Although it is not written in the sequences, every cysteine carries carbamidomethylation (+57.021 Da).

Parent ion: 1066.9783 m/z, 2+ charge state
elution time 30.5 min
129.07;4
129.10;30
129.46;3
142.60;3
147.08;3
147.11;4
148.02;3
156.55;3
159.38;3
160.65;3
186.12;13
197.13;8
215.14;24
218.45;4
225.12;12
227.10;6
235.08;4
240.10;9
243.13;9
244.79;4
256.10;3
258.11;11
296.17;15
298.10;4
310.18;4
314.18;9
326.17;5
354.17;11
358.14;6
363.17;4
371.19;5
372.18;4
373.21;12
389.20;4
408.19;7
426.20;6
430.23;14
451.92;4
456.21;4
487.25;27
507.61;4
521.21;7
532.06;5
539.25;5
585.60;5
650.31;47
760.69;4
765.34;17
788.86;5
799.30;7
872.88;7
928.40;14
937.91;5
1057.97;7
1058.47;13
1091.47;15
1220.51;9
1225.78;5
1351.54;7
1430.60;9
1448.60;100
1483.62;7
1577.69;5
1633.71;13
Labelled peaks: y12 (1448.60), y6 (650.31), y1-18 (129.10), y5 (487.25), a2 (215.14), y7 (765.34), y9 (1091.47), y8 (928.40), y4 (430.23), int(GK) (186.12), prec-17^2 (1058.47), y14 (1633.71), b2-18 (225.12), y3 (373.21), b3-18 (354.17), int(EQ) (258.11), int(EQ-18) (240.10), int(QGK) (314.18), y12-18 (1430.60), b2 (243.13), y10 (1220.51), y15-17^2 (872.88), prec-18^2 (1057.97), y11 (1351.54), int(PMEYYD) (799.30), int(PMEY) (521.21), int(PE) (227.10), int(PME) (358.14), y13^2 (788.86), b5-18 (539.25), int(IEQ) (371.19), b3 (372.18), y1 (147.11)
Sequences that fit:
- EIEQGKPMEYYDYGGPEK, 0.99
Modifications: none
Calculated monoisotopic mass: 2131.9408 Da
Mass error: +0.6 ppm
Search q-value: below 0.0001
Precursor neutral mass: 2131.942 Da
Residues the ladder does not order: E1-I2, P16-E17

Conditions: Sample: Prevotella intermedia ATCC 25611 = DSM 20706. Prevotella intermedia was fractionated into membrane, soluble, detergent-extracted inner membrane and outer membrane vesicle samples to characterise its O-glycoproteome. Some membrane and vesicle samples were partially deglycosylated with trifluoromethanesulfonic acid. Proteins were separated by SDS-PAGE into 12 gel segments, digested and analysed by LC-MS/MS. Recorded for this sample: strain: ATCC 25611. Protease used: trypsin. MS/MS acquired on Orbitrap Fusion Lumos.